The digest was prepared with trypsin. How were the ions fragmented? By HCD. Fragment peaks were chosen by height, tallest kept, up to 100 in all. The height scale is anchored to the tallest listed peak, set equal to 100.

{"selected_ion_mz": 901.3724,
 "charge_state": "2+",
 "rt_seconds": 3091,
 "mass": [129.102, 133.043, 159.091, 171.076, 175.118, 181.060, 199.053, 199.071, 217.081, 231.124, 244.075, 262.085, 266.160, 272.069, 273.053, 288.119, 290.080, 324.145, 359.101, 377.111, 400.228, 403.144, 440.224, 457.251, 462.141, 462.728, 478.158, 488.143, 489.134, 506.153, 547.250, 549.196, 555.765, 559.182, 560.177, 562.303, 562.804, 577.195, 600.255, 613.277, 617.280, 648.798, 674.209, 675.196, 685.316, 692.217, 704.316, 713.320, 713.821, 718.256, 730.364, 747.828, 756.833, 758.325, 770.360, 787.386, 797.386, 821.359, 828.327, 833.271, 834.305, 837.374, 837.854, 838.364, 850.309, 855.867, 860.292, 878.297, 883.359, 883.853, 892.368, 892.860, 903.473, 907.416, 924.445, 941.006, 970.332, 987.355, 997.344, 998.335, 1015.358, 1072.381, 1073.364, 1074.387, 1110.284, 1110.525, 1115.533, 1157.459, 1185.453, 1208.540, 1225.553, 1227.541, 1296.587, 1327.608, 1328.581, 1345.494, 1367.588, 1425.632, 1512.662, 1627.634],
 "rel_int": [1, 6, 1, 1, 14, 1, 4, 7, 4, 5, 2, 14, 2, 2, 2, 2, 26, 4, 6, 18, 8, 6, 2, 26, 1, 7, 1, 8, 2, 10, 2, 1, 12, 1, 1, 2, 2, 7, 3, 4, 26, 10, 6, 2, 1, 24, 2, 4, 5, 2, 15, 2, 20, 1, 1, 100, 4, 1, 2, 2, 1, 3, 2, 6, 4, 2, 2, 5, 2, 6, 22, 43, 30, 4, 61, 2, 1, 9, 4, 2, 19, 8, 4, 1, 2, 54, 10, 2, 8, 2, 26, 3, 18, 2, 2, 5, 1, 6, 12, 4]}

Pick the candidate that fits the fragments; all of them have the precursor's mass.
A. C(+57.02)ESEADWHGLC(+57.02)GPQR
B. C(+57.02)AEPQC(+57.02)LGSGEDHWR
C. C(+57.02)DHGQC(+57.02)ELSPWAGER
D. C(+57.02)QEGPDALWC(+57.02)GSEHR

Chosen: A (C(+57.02)ESEADWHGLC(+57.02)GPQR).

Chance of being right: 0.99
Matched peaks: 133.043 is a(1) | 159.091 is imm W | 175.118 is y(1) | 199.071 is int ES-H2O | 217.081 is int ES | 262.085 is a(2) | 272.069 is b(2)-H2O | 288.119 is int SEA | 290.080 is b(2) | 324.145 is int WH | 359.101 is b(3)-H2O | 377.111 is b(3) | 400.228 is y(3) | 403.144 is int SEAD | 440.224 is y(4)-NH3 | 457.251 is y(4) | 462.728 is y(8)(2+) | 478.158 is a(4) | 488.143 is b(4)-H2O | 506.153 is b(4) | 547.250 is y(9)-NH3(2+) | 549.196 is a(5) | 555.765 is y(9)(2+) | 559.182 is b(5)-H2O | 577.195 is b(5) | 600.255 is y(5)-NH3 | 613.277 is y(10)(2+) | 617.280 is y(5) | 648.798 is y(11)(2+) | 674.209 is b(6)-H2O | 692.217 is b(6) | 704.316 is y(12)-H2O(2+) | 713.320 is y(12)(2+) | 713.821 is y(12)(2+)+i | 730.364 is y(6) | 747.828 is y(13)-H2O(2+) | 756.833 is y(13)(2+) | 770.360 is y(7)-NH3 | 787.386 is y(7) | 821.359 is y(14)(2+) | 860.292 is b(7)-H2O | 878.297 is b(7) | 892.368 is precursor-H2O(2+) | 892.860 is precursor-NH3(2+) | 907.416 is y(8)-NH3 | 924.445 is y(8) | 987.355 is a(8) | 997.344 is b(8)-H2O | 1015.358 is b(8) | 1072.381 is b(9) | 1110.525 is y(9) | 1157.459 is a(10) | 1185.453 is b(10) | 1225.553 is y(10) | 1296.587 is y(11) | 1345.494 is b(11) | 1425.632 is y(12) | 1512.662 is y(13) | 1627.634 is b(14)